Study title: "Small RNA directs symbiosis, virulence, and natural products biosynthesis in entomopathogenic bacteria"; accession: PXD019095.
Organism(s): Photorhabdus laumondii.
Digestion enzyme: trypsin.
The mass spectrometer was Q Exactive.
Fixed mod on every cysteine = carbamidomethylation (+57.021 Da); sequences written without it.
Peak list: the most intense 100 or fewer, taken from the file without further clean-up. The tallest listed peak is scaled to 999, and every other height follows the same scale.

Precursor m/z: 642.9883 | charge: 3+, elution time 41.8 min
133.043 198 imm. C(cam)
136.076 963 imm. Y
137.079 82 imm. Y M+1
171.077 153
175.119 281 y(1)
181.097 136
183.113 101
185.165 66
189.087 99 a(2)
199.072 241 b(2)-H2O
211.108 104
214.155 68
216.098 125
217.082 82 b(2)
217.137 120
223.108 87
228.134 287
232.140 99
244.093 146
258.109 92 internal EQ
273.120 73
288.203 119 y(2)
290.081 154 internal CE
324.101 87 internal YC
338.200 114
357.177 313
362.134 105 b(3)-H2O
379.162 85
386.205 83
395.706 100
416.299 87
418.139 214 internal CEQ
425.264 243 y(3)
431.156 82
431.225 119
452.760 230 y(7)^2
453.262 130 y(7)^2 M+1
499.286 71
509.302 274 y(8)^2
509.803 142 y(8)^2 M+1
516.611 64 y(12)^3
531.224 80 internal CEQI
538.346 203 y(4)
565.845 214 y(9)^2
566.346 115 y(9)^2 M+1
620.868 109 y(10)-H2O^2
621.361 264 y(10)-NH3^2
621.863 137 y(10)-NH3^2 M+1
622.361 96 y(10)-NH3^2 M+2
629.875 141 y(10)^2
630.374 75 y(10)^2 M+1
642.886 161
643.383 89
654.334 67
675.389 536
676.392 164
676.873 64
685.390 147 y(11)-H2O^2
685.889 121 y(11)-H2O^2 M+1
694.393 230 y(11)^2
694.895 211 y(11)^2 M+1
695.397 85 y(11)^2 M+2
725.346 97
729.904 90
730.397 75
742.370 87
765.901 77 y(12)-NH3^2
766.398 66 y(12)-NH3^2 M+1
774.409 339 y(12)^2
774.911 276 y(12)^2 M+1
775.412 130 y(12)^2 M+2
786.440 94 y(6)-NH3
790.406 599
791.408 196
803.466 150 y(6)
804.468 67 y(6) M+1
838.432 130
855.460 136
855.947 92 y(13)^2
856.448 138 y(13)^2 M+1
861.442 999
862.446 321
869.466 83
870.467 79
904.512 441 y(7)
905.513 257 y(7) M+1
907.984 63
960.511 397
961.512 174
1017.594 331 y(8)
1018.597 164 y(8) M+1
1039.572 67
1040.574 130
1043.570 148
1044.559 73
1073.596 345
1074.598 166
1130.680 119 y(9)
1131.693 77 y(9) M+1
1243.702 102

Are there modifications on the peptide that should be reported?
No, nothing to report.

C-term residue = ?
R, that is, arginine.

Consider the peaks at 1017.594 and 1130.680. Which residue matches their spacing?
With a residue mass of 113.084, leucine or isoleucine (L/I) matches the gap of 113.086.

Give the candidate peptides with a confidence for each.
ESYCEQIITQHLHLR
Chance of being right: 0.99